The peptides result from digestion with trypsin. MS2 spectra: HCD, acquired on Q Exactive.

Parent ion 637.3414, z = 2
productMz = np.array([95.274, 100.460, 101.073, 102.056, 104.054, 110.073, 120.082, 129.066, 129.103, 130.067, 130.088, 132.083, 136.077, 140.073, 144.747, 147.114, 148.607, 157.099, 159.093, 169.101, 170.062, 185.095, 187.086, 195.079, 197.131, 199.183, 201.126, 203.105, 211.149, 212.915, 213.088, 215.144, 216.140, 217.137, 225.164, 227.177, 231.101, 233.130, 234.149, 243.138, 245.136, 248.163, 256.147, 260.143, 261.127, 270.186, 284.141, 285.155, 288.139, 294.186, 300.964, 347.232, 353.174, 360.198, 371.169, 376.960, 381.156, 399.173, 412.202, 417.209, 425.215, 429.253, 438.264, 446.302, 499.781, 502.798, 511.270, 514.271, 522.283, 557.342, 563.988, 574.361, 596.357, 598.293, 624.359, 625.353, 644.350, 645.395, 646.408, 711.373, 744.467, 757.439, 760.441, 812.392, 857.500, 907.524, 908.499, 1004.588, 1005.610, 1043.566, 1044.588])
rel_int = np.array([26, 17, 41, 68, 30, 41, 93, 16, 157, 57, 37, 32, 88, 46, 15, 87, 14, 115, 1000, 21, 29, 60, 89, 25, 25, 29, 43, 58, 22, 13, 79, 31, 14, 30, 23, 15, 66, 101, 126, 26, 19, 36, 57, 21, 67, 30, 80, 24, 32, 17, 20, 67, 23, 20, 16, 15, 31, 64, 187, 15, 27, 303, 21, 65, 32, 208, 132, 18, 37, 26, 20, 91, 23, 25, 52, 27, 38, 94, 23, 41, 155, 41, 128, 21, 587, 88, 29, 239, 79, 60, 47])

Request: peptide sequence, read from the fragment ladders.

Precursor record: m/z 637.3414 | charge 2+ | neutral mass 1272.668 Da.

y ions: C-terminus first, starting mass water plus a proton (19.018):
y1 147.114: +128.096 = K
y2 234.149: +87.035 = S
y3 347.232: +113.083 = L/I
y4 446.302: +99.070 = V
y5 574.361: +128.059 = Q
y6 760.441: +186.080 = W
y7 857.500: +97.059 = P
y8 1043.566: +186.066 = W
From the last y ion to the whole peptide (MH+): 230.11 = a gap that fits E + T, or M + V (order open)

These steps get as far as <230.11>WPWQVLSK, leaving the gaps open. I and L are not distinguished.

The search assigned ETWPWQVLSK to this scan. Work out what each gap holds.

230.11 = ET (calculated 230.090)
Calculated mass 1272.650 Da; observed 1272.668 Da.

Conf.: near certain, 99%
Fragment annotation: y1 147.114 | y2 234.149 | y3 347.232 | y4 446.302 | y5 574.361 | y6 760.441 | y7 857.500 | y7^2+ 429.253 | y8 1043.566 | y8^2+ 522.283 | b2 231.101 | y1-H2O 129.103 | y1-NH3 130.088 | y2-H2O 216.140 | y5-NH3 557.342 | b2-H2O 213.088 | b3-H2O 399.173 | a1 102.056 | a2 203.105 | int LS 201.126 | int WP-CO 256.147 | int TW-CO 260.143 | int WP 284.141 | int TW 288.139 | int PWQ 412.202 | int PWQV 511.270 | int PWQVL 624.359 | immonium Q 101.073 | immonium W 159.093